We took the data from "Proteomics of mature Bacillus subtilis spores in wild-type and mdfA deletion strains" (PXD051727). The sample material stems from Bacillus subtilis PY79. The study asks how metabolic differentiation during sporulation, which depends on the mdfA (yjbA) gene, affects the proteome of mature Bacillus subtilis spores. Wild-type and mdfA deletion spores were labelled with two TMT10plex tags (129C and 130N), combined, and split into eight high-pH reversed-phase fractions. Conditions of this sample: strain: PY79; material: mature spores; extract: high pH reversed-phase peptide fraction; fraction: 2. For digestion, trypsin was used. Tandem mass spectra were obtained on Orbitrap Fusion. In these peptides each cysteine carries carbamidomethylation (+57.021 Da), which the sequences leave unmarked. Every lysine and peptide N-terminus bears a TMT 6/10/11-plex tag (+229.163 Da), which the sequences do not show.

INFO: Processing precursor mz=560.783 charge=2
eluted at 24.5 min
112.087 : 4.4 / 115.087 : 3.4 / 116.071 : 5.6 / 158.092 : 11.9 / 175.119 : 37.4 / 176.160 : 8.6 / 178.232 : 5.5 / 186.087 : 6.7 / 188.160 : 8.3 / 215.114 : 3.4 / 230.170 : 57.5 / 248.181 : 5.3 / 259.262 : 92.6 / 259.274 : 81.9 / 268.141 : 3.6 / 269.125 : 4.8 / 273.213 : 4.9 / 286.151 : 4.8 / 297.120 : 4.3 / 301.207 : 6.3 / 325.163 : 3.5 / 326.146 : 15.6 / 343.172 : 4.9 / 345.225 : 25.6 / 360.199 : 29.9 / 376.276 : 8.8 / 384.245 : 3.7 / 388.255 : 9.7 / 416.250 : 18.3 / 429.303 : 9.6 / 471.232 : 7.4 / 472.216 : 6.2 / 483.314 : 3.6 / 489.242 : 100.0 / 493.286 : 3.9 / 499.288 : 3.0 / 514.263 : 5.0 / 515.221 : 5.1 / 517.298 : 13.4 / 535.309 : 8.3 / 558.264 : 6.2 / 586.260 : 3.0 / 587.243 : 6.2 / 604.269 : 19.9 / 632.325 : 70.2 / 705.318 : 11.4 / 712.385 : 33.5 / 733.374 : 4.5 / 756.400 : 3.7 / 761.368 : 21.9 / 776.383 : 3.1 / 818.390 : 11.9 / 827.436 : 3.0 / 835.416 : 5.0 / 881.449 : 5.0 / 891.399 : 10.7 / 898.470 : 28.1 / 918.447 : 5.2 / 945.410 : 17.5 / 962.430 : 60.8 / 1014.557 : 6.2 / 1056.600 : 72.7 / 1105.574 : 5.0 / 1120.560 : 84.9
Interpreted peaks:
m/z 112.087: immonium R-NH3
m/z 158.092: y1-NH3
m/z 175.119: y1
m/z 230.170: intact tag
m/z 286.151: y2-NH3
m/z 343.172: y3-NH3
m/z 360.199: y3
m/z 388.255: a1
m/z 416.250: b1
m/z 471.232: y4-H2O
m/z 472.216: y4-NH3
m/z 489.242: y4
m/z 499.288: b2-H2O
m/z 517.298: b2
m/z 586.260: y5-H2O
m/z 587.243: y5-NH3
m/z 604.269: y5
m/z 632.325: b3
m/z 705.318: y6
m/z 733.374: a4
m/z 761.368: b4
m/z 818.390: b5
m/z 1120.560: p
Peptide call: WTN[+0.9840]EGQR [confident]
Elemental formula: C45[13C]4H74N13[15N]O16; Calculated mass: 1119.5512 Da; Share of listed intensity explained: 47%; Bonds covered: 6 of 6; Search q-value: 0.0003; Protein match: Spore coat protein SA (cotSA, P46915); Residues: 171-177; Order not shown by the fragments: none